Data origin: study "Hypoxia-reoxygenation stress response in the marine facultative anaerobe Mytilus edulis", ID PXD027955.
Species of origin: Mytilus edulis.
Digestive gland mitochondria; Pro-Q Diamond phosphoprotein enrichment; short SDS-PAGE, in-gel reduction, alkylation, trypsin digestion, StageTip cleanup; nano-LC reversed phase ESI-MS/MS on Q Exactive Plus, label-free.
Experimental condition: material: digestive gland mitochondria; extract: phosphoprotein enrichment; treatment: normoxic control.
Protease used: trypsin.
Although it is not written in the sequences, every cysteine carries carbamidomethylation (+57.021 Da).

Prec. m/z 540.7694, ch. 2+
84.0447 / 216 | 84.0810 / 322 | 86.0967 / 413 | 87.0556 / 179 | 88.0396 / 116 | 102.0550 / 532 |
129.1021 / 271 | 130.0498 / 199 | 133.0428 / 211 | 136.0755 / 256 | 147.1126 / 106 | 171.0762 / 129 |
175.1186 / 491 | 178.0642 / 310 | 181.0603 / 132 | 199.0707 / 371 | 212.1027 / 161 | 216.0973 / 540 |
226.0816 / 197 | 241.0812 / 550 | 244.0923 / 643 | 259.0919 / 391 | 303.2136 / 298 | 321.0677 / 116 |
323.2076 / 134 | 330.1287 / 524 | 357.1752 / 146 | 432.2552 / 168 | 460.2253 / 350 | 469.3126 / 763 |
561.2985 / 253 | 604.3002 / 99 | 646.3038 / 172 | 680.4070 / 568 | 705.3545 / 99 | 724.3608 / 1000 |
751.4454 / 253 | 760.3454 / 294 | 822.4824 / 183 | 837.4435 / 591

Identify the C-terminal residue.
R (arginine).

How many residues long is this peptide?
Residues: 8.

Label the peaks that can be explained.
84.0447 = Imm-E-H2O, 84.0810 = Imm-K-NH3, 86.0967 = Imm-L/I, 87.0556 = a1, 102.0550 = Imm-E, 136.0755 = Imm-Y, 175.1186 = y1, 216.0973 = a2, 226.0816 = b2-H2O, 241.0812 = internal EE-H2O, 244.0923 = b2, 259.0919 = internal EE, 303.2136 = y2, 357.1752 = b3, 432.2552 = y3, 561.2985 = y4, 724.3608 = y5, 837.4435 = y6

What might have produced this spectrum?
NEIYEEKR 0.99

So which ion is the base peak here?
The signal at m/z 724.3608 is annotated y5: the last 5 residues (YEEKR), charge 1+.